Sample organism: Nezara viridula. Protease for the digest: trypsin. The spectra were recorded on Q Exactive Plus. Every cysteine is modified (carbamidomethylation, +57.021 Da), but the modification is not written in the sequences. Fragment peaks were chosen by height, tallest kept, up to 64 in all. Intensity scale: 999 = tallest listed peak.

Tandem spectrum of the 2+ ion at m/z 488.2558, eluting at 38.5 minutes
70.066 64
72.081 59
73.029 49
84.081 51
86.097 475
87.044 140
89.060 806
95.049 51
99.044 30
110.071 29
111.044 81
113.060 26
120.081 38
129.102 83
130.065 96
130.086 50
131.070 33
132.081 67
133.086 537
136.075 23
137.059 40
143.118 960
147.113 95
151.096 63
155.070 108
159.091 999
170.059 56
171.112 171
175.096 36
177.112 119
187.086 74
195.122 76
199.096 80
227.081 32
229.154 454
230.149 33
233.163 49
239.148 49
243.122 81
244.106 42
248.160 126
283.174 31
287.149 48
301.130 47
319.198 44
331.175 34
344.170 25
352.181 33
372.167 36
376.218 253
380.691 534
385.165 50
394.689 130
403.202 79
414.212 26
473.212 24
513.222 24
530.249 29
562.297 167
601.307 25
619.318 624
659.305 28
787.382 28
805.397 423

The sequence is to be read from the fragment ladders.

Neutral mass 974.497 Da (precursor m/z 488.2558, 2+).

y ladder as read from the C-terminus, with water plus a proton (19.018) as the base:
y1 147.113: +128.095 = K
y2 248.160: +101.047 = T
y3 319.198: +71.038 = A
y4 376.218: +57.020 = G
y5 562.297: +186.079 = W
y6 619.318: +57.021 = G
y7 805.397: +186.079 = W
Between the last y ion and the whole peptide (MH+): 170.11 = possibly A + V, or G + L/I (order not shown)

From the N-terminus, the b series, with one proton (1.007) as its origin:
b2 171.112: +170.105 = possibly A + V, or G + L/I (order not shown)
b4 414.212: +243.100 = possibly D + Q, or E + N, or G + W (order not shown)

Reading, N- to C-terminus: [170.105]WGWGATK (unresolved stretches are given as masses).

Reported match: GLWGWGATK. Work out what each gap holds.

GL weighs 170.106, for the gap of 170.105.
Its calculated mass is 974.497 Da, and the precursor gives 974.497.

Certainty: near certain
Fragment matches: {"imm W": 159.091, "a2": 143.118, "y6": 619.318, "imm L/I": 86.097, "y7": 805.397, "y4": 376.218, "b2": 171.112, "y5": 562.297, "y7-17^2": 394.689, "y2": 248.160, "y1": 147.113, "y1-18": 129.102, "y7^2": 403.202, "imm K-17": 84.081, "y1-17": 130.086, "internal GWG": 301.130, "y3": 319.198, "internal WG": 244.106, "internal GWGA": 372.167, "y2-18": 230.149, "y7-18": 787.382, "b4": 414.212, "y6-18": 601.307}